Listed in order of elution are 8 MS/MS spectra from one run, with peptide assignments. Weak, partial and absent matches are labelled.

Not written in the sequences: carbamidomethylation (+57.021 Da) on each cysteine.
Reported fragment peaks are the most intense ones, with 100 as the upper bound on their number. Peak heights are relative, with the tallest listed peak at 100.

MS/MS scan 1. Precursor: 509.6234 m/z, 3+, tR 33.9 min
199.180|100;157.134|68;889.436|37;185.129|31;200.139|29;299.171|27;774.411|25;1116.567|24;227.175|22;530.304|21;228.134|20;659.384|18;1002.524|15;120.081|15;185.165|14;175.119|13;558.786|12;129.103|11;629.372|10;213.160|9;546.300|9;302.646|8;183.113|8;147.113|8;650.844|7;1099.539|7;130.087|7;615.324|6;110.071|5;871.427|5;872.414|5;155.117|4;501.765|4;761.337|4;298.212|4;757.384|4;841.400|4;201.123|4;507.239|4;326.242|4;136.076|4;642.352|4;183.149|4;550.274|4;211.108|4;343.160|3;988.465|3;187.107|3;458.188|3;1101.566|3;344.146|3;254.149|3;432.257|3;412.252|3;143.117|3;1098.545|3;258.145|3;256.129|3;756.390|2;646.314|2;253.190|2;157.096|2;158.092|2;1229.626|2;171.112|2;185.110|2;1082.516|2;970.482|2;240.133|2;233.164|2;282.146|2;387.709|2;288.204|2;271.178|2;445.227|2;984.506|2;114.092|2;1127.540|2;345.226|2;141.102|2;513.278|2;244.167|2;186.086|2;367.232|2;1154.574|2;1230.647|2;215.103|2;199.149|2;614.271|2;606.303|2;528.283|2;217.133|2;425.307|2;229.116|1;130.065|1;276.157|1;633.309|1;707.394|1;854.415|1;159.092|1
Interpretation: LIAINLDDLNREK
Confidence: 99%
Modified residues: none
Matched peaks: 147.113 y1 | 276.157 y2 | 432.257 y3 | 546.300 y4 | 659.384 y5 | 774.411 y6 | 387.709 y6 2+ | 889.436 y7 | 445.227 y7 2+ | 1002.524 y8 | 501.765 y8 2+ | 1116.567 y9 | 558.786 y9 2+ | 615.324 y10 2+ | 650.844 y11 2+ | 707.394 y12 2+ | 227.175 b2 | 298.212 b3 | 129.103 y1-H2O | 130.087 y1-NH3 | 258.145 y2-H2O | 528.283 y4-H2O | 642.352 y5-NH3 | 757.384 y6-NH3 | 871.427 y7-H2O | 872.414 y7-NH3 | 984.506 y8-H2O | 1098.545 y9-H2O | 1099.539 y9-NH3 | 550.274 y9-NH3 2+ | 199.180 a2 | 157.134 int IA-CO | 185.129 int IA | 200.139 int IN-CO | 201.123 int LD-CO | 228.134 int IN | 229.116 int LD | 299.171 int AIN | 343.160 int NLD | 344.146 int LDD | 412.252 int IAIN | 458.188 int NLDD | 513.278 int LNRE

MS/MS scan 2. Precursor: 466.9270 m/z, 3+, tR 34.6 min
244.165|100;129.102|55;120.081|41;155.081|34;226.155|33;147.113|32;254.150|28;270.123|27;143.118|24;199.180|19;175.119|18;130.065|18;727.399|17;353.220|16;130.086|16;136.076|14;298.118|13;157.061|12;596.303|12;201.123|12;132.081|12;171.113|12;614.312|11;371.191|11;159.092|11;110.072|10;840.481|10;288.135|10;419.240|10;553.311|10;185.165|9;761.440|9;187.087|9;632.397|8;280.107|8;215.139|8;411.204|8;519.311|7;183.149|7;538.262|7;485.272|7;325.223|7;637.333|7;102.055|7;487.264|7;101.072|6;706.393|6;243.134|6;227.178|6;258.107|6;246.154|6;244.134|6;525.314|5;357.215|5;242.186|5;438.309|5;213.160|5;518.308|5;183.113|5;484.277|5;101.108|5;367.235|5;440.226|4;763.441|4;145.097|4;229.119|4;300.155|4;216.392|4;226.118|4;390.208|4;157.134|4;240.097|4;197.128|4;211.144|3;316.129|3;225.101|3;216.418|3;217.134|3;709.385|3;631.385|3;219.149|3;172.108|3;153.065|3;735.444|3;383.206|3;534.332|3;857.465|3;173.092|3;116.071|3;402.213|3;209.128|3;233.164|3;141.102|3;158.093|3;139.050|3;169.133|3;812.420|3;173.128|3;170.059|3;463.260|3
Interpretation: QLELAEQIDLAR
Confidence: 45%
Matched peaks: 175.119 y1 | 246.154 y2 | 371.191 b3 | 484.277 b4 | 812.420 b7 | 158.093 y1-NH3 | 101.072 a1 | 102.055 E immonium

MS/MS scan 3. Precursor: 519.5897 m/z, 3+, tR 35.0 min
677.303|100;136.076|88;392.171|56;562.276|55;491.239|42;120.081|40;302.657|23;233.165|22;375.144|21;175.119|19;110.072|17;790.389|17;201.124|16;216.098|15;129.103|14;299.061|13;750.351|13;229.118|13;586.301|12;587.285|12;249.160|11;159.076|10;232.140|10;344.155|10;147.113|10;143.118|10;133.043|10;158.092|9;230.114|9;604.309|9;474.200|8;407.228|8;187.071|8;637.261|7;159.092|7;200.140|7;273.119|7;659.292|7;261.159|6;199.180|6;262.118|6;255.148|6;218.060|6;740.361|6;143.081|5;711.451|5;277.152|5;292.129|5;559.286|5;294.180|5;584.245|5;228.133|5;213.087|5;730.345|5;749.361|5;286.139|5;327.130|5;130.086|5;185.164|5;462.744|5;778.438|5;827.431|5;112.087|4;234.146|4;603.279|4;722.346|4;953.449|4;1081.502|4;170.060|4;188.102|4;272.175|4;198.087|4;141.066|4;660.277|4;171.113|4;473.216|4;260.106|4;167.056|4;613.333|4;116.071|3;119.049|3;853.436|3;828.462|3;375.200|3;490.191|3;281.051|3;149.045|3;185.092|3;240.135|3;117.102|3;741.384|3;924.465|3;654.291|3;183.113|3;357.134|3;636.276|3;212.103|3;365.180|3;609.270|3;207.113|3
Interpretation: IFNTGAYIDAVCGR
Confidence: 99%
Modified residues: only the fixed ones
Matched peaks: 175.119 y1 | 232.140 y2 | 392.171 y3 | 491.239 y4 | 562.276 y5 | 677.303 y6 | 790.389 y7 | 953.449 y8 | 1081.502 y10 | 261.159 b2 | 375.200 b3 | 604.309 b6 | 158.092 y1-NH3 | 375.144 y3-NH3 | 659.292 y6-H2O | 660.277 y6-NH3 | 586.301 b6-H2O | 587.285 b6-NH3 | 749.361 b7-H2O | 750.351 b7-NH3 | 233.165 a2 | 141.066 int TG-H2O | 143.118 int AV-CO | 159.076 int TG | 171.113 int AV | 187.071 int DA | 188.102 int NT-CO | 198.087 int NT-H2O | 201.124 int ID-CO | 212.103 int TGA-H2O | 216.098 int NT | 218.060 int CG | 229.118 int ID | 230.114 int TGA | 249.160 int YI-CO | 260.106 int VC | 262.118 int FN | 273.119 int NTG | 277.152 int YI | 286.139 int DAV | 292.129 int GAY | 344.155 int NTGA | 112.087 R-NH3 immonium | 120.081 F immonium | 133.043 C(cam) immonium | 136.076 Y immonium

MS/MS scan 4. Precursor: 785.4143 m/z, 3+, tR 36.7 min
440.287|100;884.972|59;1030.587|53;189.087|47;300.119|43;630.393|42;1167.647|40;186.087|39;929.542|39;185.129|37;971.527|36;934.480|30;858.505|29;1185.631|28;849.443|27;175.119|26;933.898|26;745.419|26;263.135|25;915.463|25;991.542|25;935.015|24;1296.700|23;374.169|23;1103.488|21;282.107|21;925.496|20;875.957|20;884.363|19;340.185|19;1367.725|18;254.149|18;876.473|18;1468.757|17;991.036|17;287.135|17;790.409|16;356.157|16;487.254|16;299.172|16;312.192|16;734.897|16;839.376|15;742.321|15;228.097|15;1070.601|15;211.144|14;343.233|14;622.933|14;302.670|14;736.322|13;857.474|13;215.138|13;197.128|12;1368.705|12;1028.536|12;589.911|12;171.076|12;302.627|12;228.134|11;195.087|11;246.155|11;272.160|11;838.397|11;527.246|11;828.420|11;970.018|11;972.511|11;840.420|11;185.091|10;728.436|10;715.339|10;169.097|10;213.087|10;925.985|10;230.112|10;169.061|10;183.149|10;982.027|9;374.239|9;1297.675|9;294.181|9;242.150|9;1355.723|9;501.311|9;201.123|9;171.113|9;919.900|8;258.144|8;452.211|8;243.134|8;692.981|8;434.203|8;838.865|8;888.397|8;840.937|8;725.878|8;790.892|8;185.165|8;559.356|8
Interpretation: STGQLVATQTAEHTALDAATLVR
Confidence: 99%
Modified residues: none
Matched peaks: 175.119 y1 | 559.356 y5 | 630.393 y6 | 745.419 y7 | 858.505 y8 | 929.542 y9 | 1030.587 y10 | 1167.647 y11 | 1296.700 y12 | 1367.725 y13 | 734.897 y14 2+ | 849.443 y16 2+ | 991.036 y19 2+ | 189.087 b2 | 374.169 b4 | 487.254 b5 | 790.409 y15-NH3 2+ | 840.937 y16-NH3 2+ | 875.957 y17-H2O 2+ | 925.496 y18-H2O 2+ | 925.985 y18-NH3 2+ | 982.027 y19-H2O 2+ | 171.076 b2-H2O | 228.097 b3-H2O | 356.157 b4-H2O | 254.149 int VAT-H2O | 272.160 int VAT | 287.135 int TGQ | 299.172 int GQL | 991.542 y19 2+ isotope

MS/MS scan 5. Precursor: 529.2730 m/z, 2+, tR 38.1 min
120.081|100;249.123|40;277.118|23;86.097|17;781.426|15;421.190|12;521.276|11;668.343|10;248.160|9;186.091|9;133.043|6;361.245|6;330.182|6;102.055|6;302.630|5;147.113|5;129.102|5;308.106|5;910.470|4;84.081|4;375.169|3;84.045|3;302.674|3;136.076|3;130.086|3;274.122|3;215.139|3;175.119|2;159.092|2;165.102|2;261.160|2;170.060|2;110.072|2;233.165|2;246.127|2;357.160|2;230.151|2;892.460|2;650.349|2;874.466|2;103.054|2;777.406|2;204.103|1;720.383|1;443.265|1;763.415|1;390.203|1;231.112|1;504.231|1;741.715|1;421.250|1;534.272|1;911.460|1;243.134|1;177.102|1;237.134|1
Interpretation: FELFCLTK
Confidence: 99%
Modified residues: only the fixed ones
Matched peaks: 147.113 y1 | 248.160 y2 | 361.245 y3 | 521.276 y4 | 668.343 y5 | 781.426 y6 | 910.470 y7 | 277.118 b2 | 390.203 b3 | 129.102 y1-H2O | 130.086 y1-NH3 | 230.151 y2-H2O | 763.415 y6-H2O | 892.460 y7-H2O | 249.123 a2 | 215.139 int LT | 233.165 int LF-CO | 243.134 int EL | 246.127 int CL-CO | 261.160 int LF | 274.122 int CL | 308.106 int FC | 357.160 int CLT-H2O | 375.169 int CLT | 421.190 int LFC | 534.272 int LFCL | 84.045 E-H2O immonium | 84.081 K-NH3 immonium | 86.097 L/I immonium | 102.055 E immonium | 120.081 F immonium | 133.043 C(cam) immonium

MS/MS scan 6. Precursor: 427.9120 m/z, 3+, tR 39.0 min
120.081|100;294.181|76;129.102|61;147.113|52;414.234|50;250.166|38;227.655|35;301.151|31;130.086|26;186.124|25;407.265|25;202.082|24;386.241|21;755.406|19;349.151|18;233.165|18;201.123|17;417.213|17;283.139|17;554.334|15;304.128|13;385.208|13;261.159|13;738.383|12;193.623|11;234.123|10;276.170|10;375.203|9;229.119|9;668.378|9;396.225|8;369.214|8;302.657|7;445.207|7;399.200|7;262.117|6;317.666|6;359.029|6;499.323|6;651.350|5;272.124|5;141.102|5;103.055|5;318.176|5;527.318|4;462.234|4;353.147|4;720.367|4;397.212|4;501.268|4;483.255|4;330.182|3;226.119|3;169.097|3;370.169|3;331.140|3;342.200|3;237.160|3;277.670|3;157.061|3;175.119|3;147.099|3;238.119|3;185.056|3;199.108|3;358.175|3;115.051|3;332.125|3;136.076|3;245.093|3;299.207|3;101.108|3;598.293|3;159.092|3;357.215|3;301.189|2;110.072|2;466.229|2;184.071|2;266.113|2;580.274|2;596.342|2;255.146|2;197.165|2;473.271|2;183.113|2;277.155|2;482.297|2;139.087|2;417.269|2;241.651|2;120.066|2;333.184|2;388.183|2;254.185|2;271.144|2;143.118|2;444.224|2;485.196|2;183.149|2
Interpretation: GKDILSNFLFK
Confidence: 99%
Modified residues: none
Matched peaks: 147.113 y1 | 294.181 y2 | 407.265 y3 | 554.334 y4 | 277.670 y4 2+ | 668.378 y5 | 755.406 y6 | 186.124 b2 | 301.151 b3 | 414.234 b4 | 527.318 b5 | 129.102 y1-H2O | 130.086 y1-NH3 | 276.170 y2-H2O | 277.155 y2-NH3 | 651.350 y5-NH3 | 738.383 y6-NH3 | 169.097 b2-NH3 | 283.139 b3-H2O | 396.225 b4-H2O | 397.212 b4-NH3 | 199.108 b4-NH3 2+ | 596.342 b6-H2O | 386.241 a4 | 499.323 a5 | 183.113 int LS-H2O | 184.071 int SN-H2O | 201.123 int LS | 202.082 int SN | 229.119 int DI | 233.165 int FL-CO | 234.123 int NF-CO | 261.159 int FL | 262.117 int NF | 331.140 int SNF-H2O | 342.200 int DIL | 349.151 int SNF | 357.215 int KDI | 375.203 int NFL | 462.234 int LSNF | 101.108 K immonium | 120.081 F immonium

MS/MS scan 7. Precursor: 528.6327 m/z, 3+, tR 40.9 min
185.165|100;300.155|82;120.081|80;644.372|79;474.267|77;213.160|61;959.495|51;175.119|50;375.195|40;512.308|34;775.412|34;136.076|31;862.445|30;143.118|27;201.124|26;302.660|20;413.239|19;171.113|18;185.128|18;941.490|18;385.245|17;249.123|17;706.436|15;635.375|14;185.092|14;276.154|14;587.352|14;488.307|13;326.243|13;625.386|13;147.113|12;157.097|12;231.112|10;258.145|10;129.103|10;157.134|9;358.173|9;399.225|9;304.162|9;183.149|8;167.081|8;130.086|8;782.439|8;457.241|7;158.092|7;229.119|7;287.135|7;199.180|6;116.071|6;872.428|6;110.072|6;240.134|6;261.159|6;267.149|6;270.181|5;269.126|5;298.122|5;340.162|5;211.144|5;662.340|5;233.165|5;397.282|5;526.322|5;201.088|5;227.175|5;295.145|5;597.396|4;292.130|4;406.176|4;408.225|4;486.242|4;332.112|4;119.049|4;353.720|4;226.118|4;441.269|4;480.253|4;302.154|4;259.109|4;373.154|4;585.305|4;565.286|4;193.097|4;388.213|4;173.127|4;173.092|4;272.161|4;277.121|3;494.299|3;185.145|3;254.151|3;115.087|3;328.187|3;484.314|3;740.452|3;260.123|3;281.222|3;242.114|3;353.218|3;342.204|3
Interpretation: VILADIPSMGIVAER
Confidence: 99%
Modified residues: none
Matched peaks: 175.119 y1 | 304.162 y2 | 375.195 y3 | 474.267 y4 | 587.352 y5 | 644.372 y6 | 775.412 y7 | 388.213 y7 2+ | 862.445 y8 | 959.495 y9 | 480.253 y9 2+ | 213.160 b2 | 326.243 b3 | 397.282 b4 | 512.308 b5 | 625.386 b6 | 158.092 y1-NH3 | 287.135 y2-NH3 | 358.173 y3-NH3 | 457.241 y4-NH3 | 941.490 y9-H2O | 585.305 y11-H2O 2+ | 494.299 b5-H2O | 185.165 a2 | 484.314 a5 | 597.396 a6 | 143.118 int GI-CO | 157.097 int PS-CO | 157.134 int LA-CO | 167.081 int PS-H2O | 171.113 int GI | 173.092 int AE-CO | 183.149 int IP-CO | 185.092 int PS | 185.128 int LA | 199.180 int IL-CO | 201.088 int AE | 201.124 int DI-CO | 211.144 int IP | 227.175 int IL | 229.119 int DI | 270.181 int GIV | 300.155 int LAD | 302.154 int MGI | 373.154 int PSMG | 413.239 int ILAD | 486.242 int PSMGI

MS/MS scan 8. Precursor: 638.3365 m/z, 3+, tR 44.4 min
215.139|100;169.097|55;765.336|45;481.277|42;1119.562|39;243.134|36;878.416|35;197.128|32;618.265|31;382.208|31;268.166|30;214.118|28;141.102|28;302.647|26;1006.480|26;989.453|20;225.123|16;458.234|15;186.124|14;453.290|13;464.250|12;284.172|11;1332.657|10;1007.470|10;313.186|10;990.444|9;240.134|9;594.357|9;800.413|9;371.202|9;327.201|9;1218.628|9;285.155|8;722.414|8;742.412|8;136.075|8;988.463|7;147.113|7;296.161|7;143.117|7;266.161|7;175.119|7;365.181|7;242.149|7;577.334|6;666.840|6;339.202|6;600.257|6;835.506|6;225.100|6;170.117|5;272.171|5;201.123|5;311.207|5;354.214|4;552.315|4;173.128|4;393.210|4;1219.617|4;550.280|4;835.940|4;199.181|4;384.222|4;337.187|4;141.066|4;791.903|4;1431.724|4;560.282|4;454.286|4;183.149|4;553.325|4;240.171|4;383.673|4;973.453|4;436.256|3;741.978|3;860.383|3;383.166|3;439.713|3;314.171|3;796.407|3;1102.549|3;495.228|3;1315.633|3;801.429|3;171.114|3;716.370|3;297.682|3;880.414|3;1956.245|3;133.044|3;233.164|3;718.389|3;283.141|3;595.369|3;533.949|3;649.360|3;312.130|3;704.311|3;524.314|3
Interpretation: ELAPAVNVLQLFCSSHK
Confidence: 99%
Modified residues: only the fixed ones
Matched peaks: 147.113 y1 | 284.172 y2 | 371.202 y3 | 458.234 y4 | 618.265 y5 | 765.336 y6 | 383.166 y6 2+ | 878.416 y7 | 439.713 y7 2+ | 1006.480 y8 | 1119.562 y9 | 560.282 y9 2+ | 1218.628 y10 | 1332.657 y11 | 666.840 y11 2+ | 1431.724 y12 | 716.370 y12 2+ | 800.413 y14 2+ | 533.949 y14 3+ | 835.940 y15 2+ | 243.134 b2 | 314.171 b3 | 266.161 y2-H2O | 600.257 y5-H2O | 988.463 y8-H2O | 989.453 y8-NH3 | 495.228 y8-NH3 2+ | 1102.549 y9-NH3 | 1315.633 y11-NH3 | 791.903 y14-NH3 2+ | 225.123 b2-H2O | 296.161 b3-H2O | 393.210 b4-H2O | 464.250 b5-H2O | 215.139 a2 | 141.102 int AP-CO | 143.117 int AV-CO | 169.097 int AP | 171.114 int AV | 186.124 int VN-CO | 214.118 int VN | 225.100 int SH | 240.134 int APA | 242.149 int LQ | 268.166 int PAV | 285.155 int AVN | 312.130 int SSH | 313.186 int VNV | 327.201 int NVL | 339.202 int APAV | 382.208 int PAVN | 384.222 int AVNV | 481.277 int PAVNV | 594.357 int PAVNVL | 133.044 C(cam) immonium

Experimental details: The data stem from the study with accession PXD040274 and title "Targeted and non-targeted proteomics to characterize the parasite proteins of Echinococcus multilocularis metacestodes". Sample from Echinococcus multilocularis. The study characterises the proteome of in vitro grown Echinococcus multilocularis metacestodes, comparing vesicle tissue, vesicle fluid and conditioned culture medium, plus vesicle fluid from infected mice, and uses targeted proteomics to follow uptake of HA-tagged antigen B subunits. Recorded for this sample: material: metacestode vesicle tissue; method: nanoLC C18, Q Exactive, data-dependent label-free. Digest: trypsin. Fragmentation method: HCD.